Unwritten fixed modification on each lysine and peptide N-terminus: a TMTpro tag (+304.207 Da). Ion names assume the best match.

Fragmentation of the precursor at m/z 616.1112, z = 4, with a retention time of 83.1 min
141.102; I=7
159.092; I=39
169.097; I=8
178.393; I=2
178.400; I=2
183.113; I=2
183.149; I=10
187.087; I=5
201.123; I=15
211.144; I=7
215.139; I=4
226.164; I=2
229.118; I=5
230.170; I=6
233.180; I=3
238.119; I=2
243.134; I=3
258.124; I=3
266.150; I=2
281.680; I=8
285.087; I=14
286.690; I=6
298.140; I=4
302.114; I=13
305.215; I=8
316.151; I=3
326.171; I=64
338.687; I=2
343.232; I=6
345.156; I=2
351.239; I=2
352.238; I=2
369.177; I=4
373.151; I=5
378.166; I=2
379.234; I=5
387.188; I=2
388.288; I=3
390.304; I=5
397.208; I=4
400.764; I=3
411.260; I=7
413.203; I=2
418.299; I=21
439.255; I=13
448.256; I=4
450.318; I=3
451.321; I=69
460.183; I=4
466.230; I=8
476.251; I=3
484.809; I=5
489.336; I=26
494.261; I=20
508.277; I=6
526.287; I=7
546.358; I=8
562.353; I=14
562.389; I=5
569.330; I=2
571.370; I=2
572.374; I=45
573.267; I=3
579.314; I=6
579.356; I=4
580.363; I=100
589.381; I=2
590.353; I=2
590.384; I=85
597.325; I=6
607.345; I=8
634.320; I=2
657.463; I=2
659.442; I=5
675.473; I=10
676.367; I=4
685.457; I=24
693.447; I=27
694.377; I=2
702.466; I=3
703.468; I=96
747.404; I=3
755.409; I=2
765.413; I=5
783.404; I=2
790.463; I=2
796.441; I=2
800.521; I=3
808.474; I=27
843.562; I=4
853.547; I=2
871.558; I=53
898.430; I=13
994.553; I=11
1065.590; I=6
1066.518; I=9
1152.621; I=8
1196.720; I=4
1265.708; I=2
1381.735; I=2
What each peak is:
- 451.321: y1
- 226.164: y1^2
- 580.363: y2
- 693.447: y3
- 808.474: y4
- 994.553: y5
- 1065.590: y6
- 1152.621: y7
- 1265.708: y8
- 418.299: b1
- 489.336: b2
- 590.384: b3
- 703.468: b4
- 800.521: b5
- 871.558: b6
- 1196.720: b9
- 562.353: y2-H2O
- 281.680: y2-H2O^2
- 790.463: y4-H2O
- 572.374: b3-H2O
- 685.457: b4-H2O
- 853.547: b6-H2O
- 390.304: a1
- 562.389: a3
- 675.473: a4
- 843.562: a6
- 141.102: internal PA-CO
- 169.097: internal PA
- 183.113: internal LS-H2O
- 183.149: internal LP-CO
- 201.123: internal LS
- 211.144: internal LP
- 215.139: internal TL
- 229.118: internal LD
- 243.134: internal IE
- 258.124: internal AW
- 266.150: internal PAP
- 298.140: internal DLS-H2O
- 302.114: internal WD
- 316.151: internal DLS
- 326.171: internal PLD
- 345.156: internal SAW
- 373.151: internal AWD
- 379.234: internal LPAP
- 387.188: internal DLSA
- 397.208: internal APLD
- 439.255: internal PLDL
- 460.183: internal SAWD
- 494.261: internal PAPLD
- 526.287: internal PLDLS
- 597.325: internal PLDLSA
- 607.345: internal PAPLDL
- 159.092: imm W
- 305.215: tag ion
ID: LATLPAPLDLSAWDIEK (confident)
PTMs: only the fixed ones; Theoretical neutral mass: 2460.4125 Da; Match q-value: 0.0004; Neutral mass: 2460.416 Da

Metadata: The origin of the sample is Saccharomyces cerevisiae. Sample details: strain: W303; material: cells; genotype: wild type; medium: YEPD (yeast extract, peptone, glucose); method: TMT isobaric labelling. Protease for the digest: trypsin. Fragmentation was done with HCD.